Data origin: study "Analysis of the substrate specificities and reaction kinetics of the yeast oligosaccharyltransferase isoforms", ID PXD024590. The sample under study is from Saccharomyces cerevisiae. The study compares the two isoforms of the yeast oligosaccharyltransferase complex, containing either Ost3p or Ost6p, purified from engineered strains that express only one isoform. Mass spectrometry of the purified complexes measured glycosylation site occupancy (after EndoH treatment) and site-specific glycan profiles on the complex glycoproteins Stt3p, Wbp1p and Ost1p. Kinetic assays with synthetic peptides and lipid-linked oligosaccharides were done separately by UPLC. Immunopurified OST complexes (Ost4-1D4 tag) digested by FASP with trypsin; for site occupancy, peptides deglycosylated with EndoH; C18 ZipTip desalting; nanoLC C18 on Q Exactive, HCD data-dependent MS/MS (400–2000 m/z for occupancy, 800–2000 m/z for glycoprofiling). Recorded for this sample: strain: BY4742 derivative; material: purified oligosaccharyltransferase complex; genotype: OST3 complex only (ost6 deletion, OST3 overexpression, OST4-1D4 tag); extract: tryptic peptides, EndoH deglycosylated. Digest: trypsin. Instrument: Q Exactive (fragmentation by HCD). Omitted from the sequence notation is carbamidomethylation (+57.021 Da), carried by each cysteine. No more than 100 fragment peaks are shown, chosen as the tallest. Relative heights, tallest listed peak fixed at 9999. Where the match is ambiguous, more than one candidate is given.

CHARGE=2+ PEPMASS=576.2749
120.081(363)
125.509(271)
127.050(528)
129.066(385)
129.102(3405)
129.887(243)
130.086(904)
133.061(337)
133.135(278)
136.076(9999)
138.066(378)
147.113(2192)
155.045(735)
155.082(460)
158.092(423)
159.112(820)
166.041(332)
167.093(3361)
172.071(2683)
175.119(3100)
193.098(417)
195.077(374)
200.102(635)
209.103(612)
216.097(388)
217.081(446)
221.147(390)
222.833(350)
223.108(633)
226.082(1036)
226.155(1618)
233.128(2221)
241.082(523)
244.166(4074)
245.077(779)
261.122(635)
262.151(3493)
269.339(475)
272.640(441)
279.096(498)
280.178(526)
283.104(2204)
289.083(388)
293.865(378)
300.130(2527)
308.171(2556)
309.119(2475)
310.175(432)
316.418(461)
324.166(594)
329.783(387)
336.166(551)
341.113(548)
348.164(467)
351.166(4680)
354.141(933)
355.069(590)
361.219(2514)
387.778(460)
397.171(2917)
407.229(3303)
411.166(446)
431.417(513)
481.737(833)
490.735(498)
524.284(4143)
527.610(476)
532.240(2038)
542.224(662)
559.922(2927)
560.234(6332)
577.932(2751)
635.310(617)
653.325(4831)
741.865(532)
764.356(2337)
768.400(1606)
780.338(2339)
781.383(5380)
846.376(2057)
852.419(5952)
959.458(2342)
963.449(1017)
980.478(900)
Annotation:
175.119 y1 +R
262.151 y2 +S
361.219 y3 +V
524.284 y4 +Y
653.325 y5 +E
781.383 y6 +Q
852.419 y7 +A
980.478 y8 +Q
172.071 b2 +GN
300.130 b3 +Q
158.092 y1-NH3
635.310 y5-H2O
764.356 y6-NH3
963.449 y8-NH3
481.737 y8-H2O 2+
155.045 b2-NH3
283.104 b3-NH3
354.141 b4-NH3
200.102 QA internal
136.076 imm Y
Candidate: GNQAQEYVSR
Posterior probability: 99%
Formula: C47H74N16O18; Calculated mass: 1150.5367 Da; Precursor mass error: -1.3 ppm; Share of listed intensity explained: 42%; Protein's organism: Saccharomyces cerevisiae; Order taken from the database: G1-N2